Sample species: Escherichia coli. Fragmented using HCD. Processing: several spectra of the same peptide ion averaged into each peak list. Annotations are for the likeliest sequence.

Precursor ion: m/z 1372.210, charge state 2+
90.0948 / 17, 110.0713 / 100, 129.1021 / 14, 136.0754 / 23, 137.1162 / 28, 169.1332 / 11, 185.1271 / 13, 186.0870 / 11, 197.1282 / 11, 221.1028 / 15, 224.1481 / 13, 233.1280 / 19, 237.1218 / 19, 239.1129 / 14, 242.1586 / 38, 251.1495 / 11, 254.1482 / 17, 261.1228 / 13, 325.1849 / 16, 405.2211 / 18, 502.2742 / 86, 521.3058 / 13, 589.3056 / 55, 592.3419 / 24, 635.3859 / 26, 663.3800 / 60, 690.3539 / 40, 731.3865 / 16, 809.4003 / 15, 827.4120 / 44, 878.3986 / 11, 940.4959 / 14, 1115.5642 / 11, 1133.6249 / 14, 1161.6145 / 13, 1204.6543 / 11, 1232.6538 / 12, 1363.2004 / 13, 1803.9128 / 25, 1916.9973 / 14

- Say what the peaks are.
  - y2+ +SK(+8.01), 242.1586
- y3+ +Y, 405.2211
- y4+ +P, 502.2742
- y5+ +S, 589.3056
- y6+ +T, 690.3539
- y7+ +H, 827.4120
- y8+ +I, 940.4959
- b2+ +SR(+10.01), 254.1482
- b3+ +A, 325.1849
- b5+ +PV, 521.3058
- b6+ +A, 592.3419
- b7+ +A, 663.3800
- b12+, 1161.6145
- b13+ +A, 1232.6538
- b16++ +TGA, 731.3865
- b19+ +VNE, 1803.9128
- b20+ +I, 1916.9973
- y1-H2O+, 137.1162
- y2-H2O+, 224.1481
- y7-H2O+, 809.4003
- b2-NH3+, 237.1218
- a7+, 635.3859
- a12+, 1133.6249
- a13+, 1204.6543
- p-H2O++, 1363.2004
- internal PV-CO, 169.1332
- internal PV, 197.1282
- internal HT-H2O, 221.1028
- internal PY-CO, 233.1280
- internal HT, 239.1129
- internal IH, 251.1495
- internal PY, 261.1228
- immonium H, 110.0713
- immonium Y, 136.0754

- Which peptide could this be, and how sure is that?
  SR(+10.01)APVAAPSQSVATGAVNEIHTSPYSK(+8.01), confident, 99%